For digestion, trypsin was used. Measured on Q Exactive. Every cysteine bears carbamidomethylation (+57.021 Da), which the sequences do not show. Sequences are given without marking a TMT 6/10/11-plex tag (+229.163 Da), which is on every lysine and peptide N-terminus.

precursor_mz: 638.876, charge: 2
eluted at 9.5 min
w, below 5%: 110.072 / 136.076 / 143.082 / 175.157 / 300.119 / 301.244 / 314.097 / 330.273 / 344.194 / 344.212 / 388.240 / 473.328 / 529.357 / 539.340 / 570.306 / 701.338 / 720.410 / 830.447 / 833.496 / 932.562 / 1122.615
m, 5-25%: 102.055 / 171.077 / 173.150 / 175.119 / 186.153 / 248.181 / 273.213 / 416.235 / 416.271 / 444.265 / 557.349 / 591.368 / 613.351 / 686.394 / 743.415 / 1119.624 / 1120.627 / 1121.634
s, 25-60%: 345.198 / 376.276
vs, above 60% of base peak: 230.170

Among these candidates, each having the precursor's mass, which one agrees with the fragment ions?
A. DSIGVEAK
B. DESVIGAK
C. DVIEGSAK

The answer is C.

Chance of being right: 99%
Fragment ions: {"102.055": "Imm-E", "230.170": "cleaved tag", "345.198": "b(1)", "376.276": "y(1)", "416.271": "a(2)", "444.265": "b(2)", "529.357": "a(3)", "539.340": "b(3)-H2O", "557.349": "b(3)", "591.368": "y(4)", "686.394": "b(4)", "720.410": "y(5)", "743.415": "b(5)", "830.447": "b(6)", "833.496": "y(6)", "932.562": "y(7)"}